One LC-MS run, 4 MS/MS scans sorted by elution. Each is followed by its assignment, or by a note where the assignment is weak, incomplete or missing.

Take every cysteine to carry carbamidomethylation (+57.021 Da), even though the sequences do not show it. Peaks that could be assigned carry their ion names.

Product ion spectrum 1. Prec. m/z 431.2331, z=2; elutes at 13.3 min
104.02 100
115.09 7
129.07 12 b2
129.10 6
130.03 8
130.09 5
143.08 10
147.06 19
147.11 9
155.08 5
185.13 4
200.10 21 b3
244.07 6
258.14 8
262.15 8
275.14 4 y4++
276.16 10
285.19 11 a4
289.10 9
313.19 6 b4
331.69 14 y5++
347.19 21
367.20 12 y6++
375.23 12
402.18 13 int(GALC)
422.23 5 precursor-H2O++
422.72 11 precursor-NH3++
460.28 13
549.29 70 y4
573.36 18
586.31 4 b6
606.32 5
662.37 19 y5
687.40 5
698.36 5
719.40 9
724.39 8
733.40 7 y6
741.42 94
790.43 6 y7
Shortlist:
  AGALCLSR(me) (0.75)

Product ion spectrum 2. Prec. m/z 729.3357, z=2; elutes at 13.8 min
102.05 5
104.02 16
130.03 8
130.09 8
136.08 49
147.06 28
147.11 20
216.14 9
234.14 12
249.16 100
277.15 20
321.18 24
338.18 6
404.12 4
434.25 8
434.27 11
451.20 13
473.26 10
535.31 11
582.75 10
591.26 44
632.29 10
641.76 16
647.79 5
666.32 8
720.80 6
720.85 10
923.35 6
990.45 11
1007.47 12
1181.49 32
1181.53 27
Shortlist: no peptide assigned

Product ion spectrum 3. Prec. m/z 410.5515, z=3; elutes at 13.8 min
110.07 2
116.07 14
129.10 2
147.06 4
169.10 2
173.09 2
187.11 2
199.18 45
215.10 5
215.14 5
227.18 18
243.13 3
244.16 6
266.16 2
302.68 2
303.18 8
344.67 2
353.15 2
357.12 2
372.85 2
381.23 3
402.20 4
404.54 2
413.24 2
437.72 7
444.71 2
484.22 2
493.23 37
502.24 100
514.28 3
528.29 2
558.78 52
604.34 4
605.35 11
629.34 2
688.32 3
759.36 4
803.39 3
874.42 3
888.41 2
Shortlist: not identified

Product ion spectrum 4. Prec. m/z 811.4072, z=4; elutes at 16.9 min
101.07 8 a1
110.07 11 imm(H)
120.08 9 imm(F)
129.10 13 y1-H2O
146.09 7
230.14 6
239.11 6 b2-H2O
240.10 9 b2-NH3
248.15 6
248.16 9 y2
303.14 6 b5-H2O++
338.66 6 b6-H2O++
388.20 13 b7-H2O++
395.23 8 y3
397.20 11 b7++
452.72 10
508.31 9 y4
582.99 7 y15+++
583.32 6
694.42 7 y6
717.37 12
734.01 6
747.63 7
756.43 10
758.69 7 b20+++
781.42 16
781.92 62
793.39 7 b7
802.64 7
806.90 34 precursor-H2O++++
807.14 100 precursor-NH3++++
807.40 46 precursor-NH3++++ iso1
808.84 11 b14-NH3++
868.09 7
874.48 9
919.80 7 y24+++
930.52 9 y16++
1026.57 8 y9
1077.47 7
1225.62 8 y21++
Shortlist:
  QQTQHAVE(me)GDCDIHVLKQDGQFSVLFTK (0.10)
  QQTQHAVEGDCD(me)IHVLKQDGQFSVLFTK (0.10)
  QQTQHAVEGD(me)CDIHVLKQDGQFSVLFTK (0.05)
  QQTQHAVEGDCDIHVLKQD(me)GQFSVLFTK (0.05)
The fragments leave the site open.

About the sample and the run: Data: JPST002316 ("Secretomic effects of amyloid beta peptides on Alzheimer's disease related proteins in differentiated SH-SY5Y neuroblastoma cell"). The sample derives from Homo sapiens. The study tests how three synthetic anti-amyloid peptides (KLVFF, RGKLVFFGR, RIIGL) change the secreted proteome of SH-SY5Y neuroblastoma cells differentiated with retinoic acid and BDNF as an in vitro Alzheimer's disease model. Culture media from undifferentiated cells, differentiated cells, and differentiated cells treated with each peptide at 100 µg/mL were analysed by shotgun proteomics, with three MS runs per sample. Sample details: strain: SH-SY5Y; material: culture medium (secretome); differentiation: retinoic acid and BDNF; dose: 100 µg/mL; medium: DMEM with 10% FBS; method: nanoLC ZenoTOF 7600 DDA. enzyme=trypsin. The data were collected using HCD fragmentation.